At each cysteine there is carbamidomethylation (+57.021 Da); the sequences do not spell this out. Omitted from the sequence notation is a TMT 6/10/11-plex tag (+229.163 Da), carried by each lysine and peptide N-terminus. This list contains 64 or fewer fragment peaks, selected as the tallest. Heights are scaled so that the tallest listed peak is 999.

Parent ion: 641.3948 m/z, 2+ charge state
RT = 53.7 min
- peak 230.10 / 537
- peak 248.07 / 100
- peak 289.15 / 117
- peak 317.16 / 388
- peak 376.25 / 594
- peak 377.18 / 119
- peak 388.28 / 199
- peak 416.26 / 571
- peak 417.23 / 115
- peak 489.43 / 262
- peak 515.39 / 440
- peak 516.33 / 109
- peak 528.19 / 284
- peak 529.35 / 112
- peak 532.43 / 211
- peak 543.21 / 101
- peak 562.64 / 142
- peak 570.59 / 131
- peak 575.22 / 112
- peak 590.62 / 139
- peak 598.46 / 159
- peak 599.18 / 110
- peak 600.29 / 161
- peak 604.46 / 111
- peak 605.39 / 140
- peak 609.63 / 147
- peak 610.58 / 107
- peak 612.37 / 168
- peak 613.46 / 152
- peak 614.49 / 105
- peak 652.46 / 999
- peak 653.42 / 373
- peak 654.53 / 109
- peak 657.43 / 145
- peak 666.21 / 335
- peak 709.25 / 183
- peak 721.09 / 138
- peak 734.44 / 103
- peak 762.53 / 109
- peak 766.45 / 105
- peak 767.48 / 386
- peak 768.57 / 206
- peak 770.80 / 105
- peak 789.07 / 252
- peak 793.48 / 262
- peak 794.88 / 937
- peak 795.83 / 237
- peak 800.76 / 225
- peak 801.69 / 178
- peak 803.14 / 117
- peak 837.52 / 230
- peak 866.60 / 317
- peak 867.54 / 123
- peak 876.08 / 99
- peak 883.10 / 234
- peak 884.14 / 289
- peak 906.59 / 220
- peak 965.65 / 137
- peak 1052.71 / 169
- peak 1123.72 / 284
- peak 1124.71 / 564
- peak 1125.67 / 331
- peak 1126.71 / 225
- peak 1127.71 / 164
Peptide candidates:
1. SVVDYLK (confidence 95%)
Chemical formula: C54[13C]8H102N10[15N]2O16
Monoisotopic mass: 1280.7746 Da
Intensity explained: 41%
Cleavages seen: 6 of 6
Measured neutral mass: 1280.775 Da
Residues the ladder does not order: none
Labelled peaks: {"289.15": "a1", "317.16": "b1", "376.25": "y1", "377.18": "y1 iso1", "388.28": "a2", "416.26": "b2", "417.23": "b2 iso1", "489.43": "y2", "515.39": "b3", "516.33": "b3 iso1", "612.37": "b4-18", "652.46": "y3", "653.42": "y3 iso1", "767.48": "y4", "768.57": "y4 iso1", "793.48": "b5", "866.60": "y5", "867.54": "y5 iso1", "906.59": "b6", "965.65": "y6"}

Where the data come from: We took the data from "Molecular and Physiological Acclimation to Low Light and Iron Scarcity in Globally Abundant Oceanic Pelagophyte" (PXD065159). The specimen is from Pelagomonas calceolata. Conditions of this sample: strain: CCMP1756; material: cells; medium: Aquil synthetic seawater; mixed conditions: iron replete, deplete and resupply at high and low light, day and night, plus pooled reference; fraction: 4. Cleaved with trypsin. MS2 spectra: CID, acquired on LTQ Orbitrap Velos. The fragment scans are low resolution (about ±0.5 m/z).